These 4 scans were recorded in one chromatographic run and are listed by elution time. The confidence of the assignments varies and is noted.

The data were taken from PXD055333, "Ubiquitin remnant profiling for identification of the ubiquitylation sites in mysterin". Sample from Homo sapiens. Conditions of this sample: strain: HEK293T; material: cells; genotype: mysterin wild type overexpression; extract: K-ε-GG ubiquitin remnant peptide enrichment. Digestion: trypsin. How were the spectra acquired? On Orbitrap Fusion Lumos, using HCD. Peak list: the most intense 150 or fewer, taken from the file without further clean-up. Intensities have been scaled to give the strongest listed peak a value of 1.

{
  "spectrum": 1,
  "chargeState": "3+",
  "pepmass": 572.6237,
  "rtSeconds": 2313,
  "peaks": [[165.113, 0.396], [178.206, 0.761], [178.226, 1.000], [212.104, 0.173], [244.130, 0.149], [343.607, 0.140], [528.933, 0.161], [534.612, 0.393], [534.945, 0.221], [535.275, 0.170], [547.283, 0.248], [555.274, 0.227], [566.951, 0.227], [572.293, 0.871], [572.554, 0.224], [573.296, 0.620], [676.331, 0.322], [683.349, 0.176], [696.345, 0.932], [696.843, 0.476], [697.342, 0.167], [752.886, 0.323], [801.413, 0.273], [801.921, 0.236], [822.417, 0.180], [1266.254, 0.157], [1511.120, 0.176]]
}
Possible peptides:
1) NPLTKEDK(gg)EAETAR - 50%
2) NPLTK(gg)EDKEAETAR - 40%
The peaks do not settle the modification site.
From protein: Tubulin-specific chaperone E (TBCE, Q15813)
Species: Homo sapiens
Observed mass: 1714.849 Da
What each peak is (best match):
- b2, 212.10
- y13^3, 534.61
- y13^3 M+1, 534.95
- y13^3 M+2, 535.28
- y5, 547.28
- precursor-NH3^3, 566.95
- y6, 676.33
- y11^2, 696.35
- y11^2 M+1, 696.84
- y11^2 M+2, 697.34
- y12^2, 752.89
- y13^2, 801.41
- y13^2 M+1, 801.92

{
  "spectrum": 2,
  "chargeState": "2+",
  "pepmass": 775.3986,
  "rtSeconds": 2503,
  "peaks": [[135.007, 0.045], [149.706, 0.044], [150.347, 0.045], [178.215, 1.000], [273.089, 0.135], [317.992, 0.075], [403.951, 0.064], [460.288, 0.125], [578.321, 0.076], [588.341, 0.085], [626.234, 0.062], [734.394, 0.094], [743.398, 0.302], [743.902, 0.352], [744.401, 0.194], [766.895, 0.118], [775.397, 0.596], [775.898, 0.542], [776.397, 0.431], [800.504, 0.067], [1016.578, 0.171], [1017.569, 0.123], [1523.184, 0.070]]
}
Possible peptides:
1) (ac)-TM(ox)DKSELVQK(gg)AK - 85%
2) (ac)-TM(ox)DKSELVQKAK(gg) - 5%
The peaks do not settle the modification site.
Cleavages seen: 4 of 11
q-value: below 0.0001
From protein: 14-3-3 protein beta/alpha (YWHAB, P31946)
Species: Homo sapiens
Observed mass: 1548.783 Da
What each peak is (best match):
- b2-H2O, 273.09
- y3, 460.29
- y4, 588.34
- precursor-CH4SO^2, 743.40
- precursor-CH4SO^2 M+1, 743.90
- precursor-CH4SO^2 M+2, 744.40
- precursor-NH3^2, 766.90
- precursor^2, 775.40
- precursor^2 M+1, 775.90
- precursor^2 M+2, 776.40
- y6, 800.50
- y8, 1016.58

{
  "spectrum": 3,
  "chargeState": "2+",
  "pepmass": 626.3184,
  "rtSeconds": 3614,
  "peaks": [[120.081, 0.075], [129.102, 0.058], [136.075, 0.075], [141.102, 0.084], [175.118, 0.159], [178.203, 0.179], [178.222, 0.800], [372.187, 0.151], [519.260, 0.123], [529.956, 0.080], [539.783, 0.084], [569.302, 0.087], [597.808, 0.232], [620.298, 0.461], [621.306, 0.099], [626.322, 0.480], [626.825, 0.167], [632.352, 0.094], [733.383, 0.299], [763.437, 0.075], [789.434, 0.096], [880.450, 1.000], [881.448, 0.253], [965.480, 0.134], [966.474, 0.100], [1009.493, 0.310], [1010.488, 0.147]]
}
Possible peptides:
1) K(gg)EFIC(cam)WVR - 99%
Cleavages seen: 5 of 7
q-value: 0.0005
From protein: E3 ubiquitin-protein ligase RNF213 (RNF213, Q63HN8)
Species: Homo sapiens
Observed mass: 1250.622 Da
What each peak is:
- F immonium, 120.08
- y1, 175.12
- b2, 372.19
- b3, 519.26
- y4, 620.30
- y4 M+1, 621.31
- precursor^2, 626.32
- precursor^2 M+1, 626.83
- b4, 632.35
- y5, 733.38
- y6, 880.45
- y6 M+1, 881.45
- y7, 1009.49
- y7 M+1, 1010.49

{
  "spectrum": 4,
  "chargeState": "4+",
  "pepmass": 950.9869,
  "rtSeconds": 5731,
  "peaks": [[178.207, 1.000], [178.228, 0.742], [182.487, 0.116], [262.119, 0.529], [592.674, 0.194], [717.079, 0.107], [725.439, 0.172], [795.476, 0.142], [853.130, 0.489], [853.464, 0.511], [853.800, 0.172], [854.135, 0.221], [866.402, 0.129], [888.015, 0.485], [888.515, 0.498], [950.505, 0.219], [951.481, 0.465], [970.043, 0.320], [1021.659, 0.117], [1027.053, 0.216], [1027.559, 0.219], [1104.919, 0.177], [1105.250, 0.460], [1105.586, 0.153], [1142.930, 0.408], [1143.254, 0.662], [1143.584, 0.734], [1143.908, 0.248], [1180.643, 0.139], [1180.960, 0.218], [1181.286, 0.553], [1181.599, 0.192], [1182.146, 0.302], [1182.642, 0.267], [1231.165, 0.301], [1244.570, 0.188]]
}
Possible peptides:
1) FNIDGNNERPSPPPNVDYPLDGEK(gg)ILHILGSIR - 90%
Cleavages seen: 9 of 32
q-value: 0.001
From protein: Actin-related protein 10 (ACTR10, Q9NZ32)
Species: Homo sapiens
Observed mass: 3799.918 Da
What each peak is:
- b2, 262.12
- y12^2, 725.44
- y7, 795.48
- y22^3, 853.13
- y22^3 M+1, 853.46
- y22^3 M+2, 853.80
- y22^3 M+3, 854.14
- b16-NH3^2, 866.40
- y15^2, 888.02
- y15^2 M+1, 888.52
- y9, 1021.66
- y17^2, 1027.05
- y17^2 M+1, 1027.56
- b30^3, 1142.93
- y20^2, 1182.15
- y20^2 M+1, 1182.64
- b11, 1244.57